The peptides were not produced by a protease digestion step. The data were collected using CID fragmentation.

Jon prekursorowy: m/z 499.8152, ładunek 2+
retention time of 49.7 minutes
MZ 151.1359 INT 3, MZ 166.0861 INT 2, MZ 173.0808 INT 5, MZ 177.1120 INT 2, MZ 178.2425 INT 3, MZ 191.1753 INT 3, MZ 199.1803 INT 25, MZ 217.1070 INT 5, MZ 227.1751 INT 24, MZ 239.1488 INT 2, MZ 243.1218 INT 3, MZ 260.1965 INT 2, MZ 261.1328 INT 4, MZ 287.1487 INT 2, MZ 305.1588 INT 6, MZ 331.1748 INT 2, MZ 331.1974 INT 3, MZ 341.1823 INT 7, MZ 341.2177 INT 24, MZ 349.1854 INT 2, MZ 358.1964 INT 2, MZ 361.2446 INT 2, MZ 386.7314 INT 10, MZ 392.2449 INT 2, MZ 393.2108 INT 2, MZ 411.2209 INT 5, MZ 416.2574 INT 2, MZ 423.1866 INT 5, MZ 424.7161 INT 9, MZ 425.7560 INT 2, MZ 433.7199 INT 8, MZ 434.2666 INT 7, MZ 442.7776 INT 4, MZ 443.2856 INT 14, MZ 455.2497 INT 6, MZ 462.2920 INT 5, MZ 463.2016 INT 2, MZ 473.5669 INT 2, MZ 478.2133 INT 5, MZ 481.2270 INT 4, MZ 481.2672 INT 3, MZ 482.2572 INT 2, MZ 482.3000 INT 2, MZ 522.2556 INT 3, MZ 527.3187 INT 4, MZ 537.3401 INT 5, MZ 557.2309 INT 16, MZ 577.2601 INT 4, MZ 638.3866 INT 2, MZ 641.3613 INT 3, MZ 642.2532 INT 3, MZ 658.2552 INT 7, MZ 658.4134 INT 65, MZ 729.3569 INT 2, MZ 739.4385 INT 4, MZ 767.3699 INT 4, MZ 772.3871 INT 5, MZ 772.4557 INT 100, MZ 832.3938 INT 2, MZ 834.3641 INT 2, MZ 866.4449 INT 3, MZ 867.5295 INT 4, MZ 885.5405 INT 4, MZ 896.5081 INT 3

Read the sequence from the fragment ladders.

Neutral precursor mass: 997.616 Da, from m/z 499.8152 at charge 2+.

Starting from water plus a proton (19.018), the y series reads from the C-terminus:
y2 260.1965: +241.1787 = a gap (could be K + L/I, in either order)
y3 361.2446: +101.0481 = T
y4 462.2920: +101.0474 = T
y6 658.4134: +196.1214 = a gap (could be P + V, in either order)
y7 772.4557: +114.0423 = N
y8 885.5405: +113.0848 = L/I
Final y -> MH+: 113.08 = L/I

Stepping through the b ions from the N-terminus, beginning from a proton (1.007):
b2 227.1751: +226.1678 = maybe L/I + L/I
b3 341.2177: +114.0426 = N
b5 537.3401: +196.1224 = a gap (could be P + V, in either order)
b6 638.3866: +101.0465 = T
b7 739.4385: +101.0519 = T
b8 867.5295: +128.0910 = K
The last b ion falls 113.08 short of MH+ minus water, which corresponds to L/I

Reading, N- to C-terminus: LLN(196.1224 Da)TTKL (unresolved stretches are given as masses). Leu and Ile weigh the same, so both are written L.

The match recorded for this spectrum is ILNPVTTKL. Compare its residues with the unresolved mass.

196.1224 = PV (calculated 196.121)
Calculated mass 997.617 Da; observed 997.616 Da.

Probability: 0.99
Peak assignments:
mz,ion
260.20,y(2)
361.24,y(3)
462.29,y(4)
658.41,y(6)
772.46,y(7)
386.73,y(7)²⁺
885.54,y(8)
227.18,b(2)
341.22,b(3)
537.34,b(5)
638.39,b(6)
739.44,b(7)
867.53,b(8)
434.27,b(8)²⁺
425.76,b(8)-NH3²⁺
199.18,a(2)
331.20,internal-TTK
527.32,internal-PVTTK